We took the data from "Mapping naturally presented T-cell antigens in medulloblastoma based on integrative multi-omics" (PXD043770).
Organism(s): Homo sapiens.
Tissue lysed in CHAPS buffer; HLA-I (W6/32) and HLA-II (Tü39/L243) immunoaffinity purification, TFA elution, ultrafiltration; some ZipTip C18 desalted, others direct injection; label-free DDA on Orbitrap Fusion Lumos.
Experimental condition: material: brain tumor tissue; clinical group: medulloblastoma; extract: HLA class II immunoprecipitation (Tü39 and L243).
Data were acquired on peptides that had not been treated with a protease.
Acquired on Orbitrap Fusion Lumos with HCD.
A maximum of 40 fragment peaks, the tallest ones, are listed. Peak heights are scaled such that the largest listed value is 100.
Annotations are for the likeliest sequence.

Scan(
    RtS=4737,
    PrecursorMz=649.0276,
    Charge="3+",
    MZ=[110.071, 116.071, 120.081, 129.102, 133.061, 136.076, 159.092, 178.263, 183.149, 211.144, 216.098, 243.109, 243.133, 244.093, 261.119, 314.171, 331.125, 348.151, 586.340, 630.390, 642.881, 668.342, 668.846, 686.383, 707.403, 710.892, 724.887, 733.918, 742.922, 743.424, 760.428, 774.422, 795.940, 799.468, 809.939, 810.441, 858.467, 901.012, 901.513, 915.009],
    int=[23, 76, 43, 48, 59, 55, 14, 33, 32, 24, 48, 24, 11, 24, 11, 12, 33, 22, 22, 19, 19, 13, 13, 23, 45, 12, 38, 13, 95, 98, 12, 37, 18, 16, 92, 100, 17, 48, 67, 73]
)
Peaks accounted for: 120.08 (imm(F)), 133.06 (y1+), 183.15 (a2+), 211.14 (b2+), 243.11 (y2-H2O+), 244.09 (y2-NH3+), 261.12 (y2+), 314.17 (int. LEA), 331.13 (y3-NH3+), 348.15 (y3+), 586.34 (b10++), 642.88 (b11++), 707.40 (b12++), 733.92 (b13-H2O++), 742.92 (b13++), 743.42 (b13++ isotope), 799.47 (b14++)
Proposed sequence: LPVKKFESEILEAISQN
ID confidence: 0.99
Not ruled out: n/a
PTMs: none; Molecular formula: C88H145N21O28; Theoretical neutral mass: 1944.0568 Da; Error: +2.1 ppm; Explained intensity: 40%; Bonds covered: 8 of 16; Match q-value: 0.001; Species: Homo sapiens; Neutral mass: 1944.061 Da